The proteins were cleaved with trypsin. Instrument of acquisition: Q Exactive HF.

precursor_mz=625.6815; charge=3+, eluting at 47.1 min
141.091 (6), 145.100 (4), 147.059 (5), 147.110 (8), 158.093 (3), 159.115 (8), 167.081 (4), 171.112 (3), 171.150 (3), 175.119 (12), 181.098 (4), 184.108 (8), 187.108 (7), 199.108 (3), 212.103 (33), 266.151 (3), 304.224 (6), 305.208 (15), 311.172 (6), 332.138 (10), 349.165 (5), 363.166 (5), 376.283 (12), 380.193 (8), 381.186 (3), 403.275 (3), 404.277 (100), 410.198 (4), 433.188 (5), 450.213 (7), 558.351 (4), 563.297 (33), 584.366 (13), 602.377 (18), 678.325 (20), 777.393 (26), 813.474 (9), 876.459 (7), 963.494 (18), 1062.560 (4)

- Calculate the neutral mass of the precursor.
  1874.023 Da, obtained as 3 × (m/z − 1.00728).

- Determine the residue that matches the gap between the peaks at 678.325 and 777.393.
  The separation is 99.068, consistent with valine (V) at residue mass 99.068.

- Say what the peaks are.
  404.277 b1 | 212.103 int(PN) | 563.297 y4 | 777.393 y6 | 678.325 y5 | 602.377 b3 | 963.494 y8 | 584.366 b3-H2O | 376.283 a1 | 175.119 y1 | 332.138 y2-NH3 | 813.474 b5 | 159.115 int(VS-CO) | 380.193 y6-H2O^2 | 184.108 int(PN-CO) | 876.459 y7 | 187.108 int(VS) | 450.213 y3 | 311.172 int(PNV) | 433.188 y3-NH3 | 349.165 y2 | 181.098 int(PT-H2O) | 1062.560 y9 | 199.108 int(PT) | 158.093 y1-NH3 | 171.112 int(PT-CO)

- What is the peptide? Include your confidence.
  [iTRAQ8plex]-VPTPNVSVVDLTC[Propionamide]R (prob. 90%)

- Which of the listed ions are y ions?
  y1, y2, y3, y4, y5, y6, y7, y8 and y9.

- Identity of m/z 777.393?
  Peak at m/z 777.393, assigned y6: the last 6 residues (VDLTCR), charge 1+.

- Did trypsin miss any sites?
  Zero missed sites.

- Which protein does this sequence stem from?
  Glyceraldehyde-3-phosphate dehydrogenase (GAPDH, A0A452FNW6), residues 233 to 246 (other genes whose proteins hold it: 3).